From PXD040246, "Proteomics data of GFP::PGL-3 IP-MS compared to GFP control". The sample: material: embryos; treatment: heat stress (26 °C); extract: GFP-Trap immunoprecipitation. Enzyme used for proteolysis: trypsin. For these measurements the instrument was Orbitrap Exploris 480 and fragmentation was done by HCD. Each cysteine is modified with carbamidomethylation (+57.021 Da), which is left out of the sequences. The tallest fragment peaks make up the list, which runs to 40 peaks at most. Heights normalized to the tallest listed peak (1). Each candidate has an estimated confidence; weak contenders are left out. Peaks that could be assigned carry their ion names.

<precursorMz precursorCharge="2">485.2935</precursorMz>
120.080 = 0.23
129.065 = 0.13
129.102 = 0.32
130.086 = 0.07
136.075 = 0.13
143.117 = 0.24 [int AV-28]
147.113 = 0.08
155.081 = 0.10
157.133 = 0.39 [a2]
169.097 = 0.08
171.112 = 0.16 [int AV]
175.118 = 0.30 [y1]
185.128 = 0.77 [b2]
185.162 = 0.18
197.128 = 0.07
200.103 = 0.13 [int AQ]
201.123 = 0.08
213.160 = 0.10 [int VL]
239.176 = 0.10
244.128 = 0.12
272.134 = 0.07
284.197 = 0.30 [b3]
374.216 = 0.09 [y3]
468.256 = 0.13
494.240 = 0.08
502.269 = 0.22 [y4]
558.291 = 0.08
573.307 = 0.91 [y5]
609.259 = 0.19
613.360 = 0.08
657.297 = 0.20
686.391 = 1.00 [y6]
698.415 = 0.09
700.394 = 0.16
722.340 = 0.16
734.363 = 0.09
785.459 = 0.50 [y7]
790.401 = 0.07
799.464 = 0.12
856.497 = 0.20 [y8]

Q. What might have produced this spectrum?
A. LAVLAQQAR
Confidence: high, 99%

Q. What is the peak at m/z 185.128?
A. The peak at m/z 185.128 belongs to b2, i.e. the first 2 residues (LA), charge 1+.

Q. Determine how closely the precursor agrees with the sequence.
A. The theoretical m/z is 485.2956, which gives an error of -4.4 ppm.

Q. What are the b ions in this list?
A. b2 and b3.

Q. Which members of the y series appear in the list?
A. y1, y3, y4, y5, y6, y7 and y8.